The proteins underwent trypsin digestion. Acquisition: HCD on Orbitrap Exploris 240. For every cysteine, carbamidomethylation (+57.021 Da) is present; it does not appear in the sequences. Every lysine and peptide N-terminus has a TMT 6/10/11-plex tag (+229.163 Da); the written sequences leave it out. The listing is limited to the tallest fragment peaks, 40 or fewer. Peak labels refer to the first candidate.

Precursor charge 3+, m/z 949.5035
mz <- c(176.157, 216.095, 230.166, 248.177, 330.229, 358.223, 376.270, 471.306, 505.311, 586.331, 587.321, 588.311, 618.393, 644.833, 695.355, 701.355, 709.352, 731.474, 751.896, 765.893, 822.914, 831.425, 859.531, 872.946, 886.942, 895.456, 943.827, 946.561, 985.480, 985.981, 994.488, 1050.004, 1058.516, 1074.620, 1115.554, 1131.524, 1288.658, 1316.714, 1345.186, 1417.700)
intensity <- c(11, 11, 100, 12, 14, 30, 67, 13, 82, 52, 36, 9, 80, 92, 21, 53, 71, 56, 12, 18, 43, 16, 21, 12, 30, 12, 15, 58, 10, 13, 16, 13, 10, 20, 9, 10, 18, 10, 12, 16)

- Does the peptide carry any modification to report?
  None.

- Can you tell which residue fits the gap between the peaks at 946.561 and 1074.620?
  The gap amounts to 128.059; the matching residue is glutamine (Q) at residue mass 128.059.

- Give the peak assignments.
  230.166: whole tag | 644.833: b7 2+ | 505.311: y2 | 618.393: y3 | 709.352: b8 2+ | 376.270: y1 | 946.561: y6 | 731.474: y4 | 701.355: b4 | 586.331: b3 | 822.914: b10 2+ | 587.321: b6 2+ | 358.223: b1 | 886.942: b11 2+ | 859.531: y5 | 1074.620: y7 | 765.893: b9 2+ | 1288.658: b7 | 1417.700: b8 | 994.488: b13 2+ | 943.827: prec-NH3 3+ | 330.229: a1 | 985.981: b13-NH3 2+ | 471.306: b2 | 1050.004: b14-NH3 2+ | 216.095: int QS | 1316.714: y9 | 985.480: b13-H2O 2+ | 1058.516: b14 2+ | 588.311: int DDK

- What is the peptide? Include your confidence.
  QLDDKDDEINQQSQLIEK
How sure: confident

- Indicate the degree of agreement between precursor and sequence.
  Theoretical m/z 949.5165; mass error -13.7 ppm.

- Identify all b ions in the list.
  b1, b2, b3, b4, b6, b7, b8, b9, b10, b11, b13 and b14.

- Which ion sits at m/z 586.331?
  It is b3 at m/z 586.331: the first 3 residues (QLD), charge 1+.

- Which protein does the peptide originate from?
  Kinesin heavy chain isoform 5A (Kif5a, P33175), residues 427 to 444.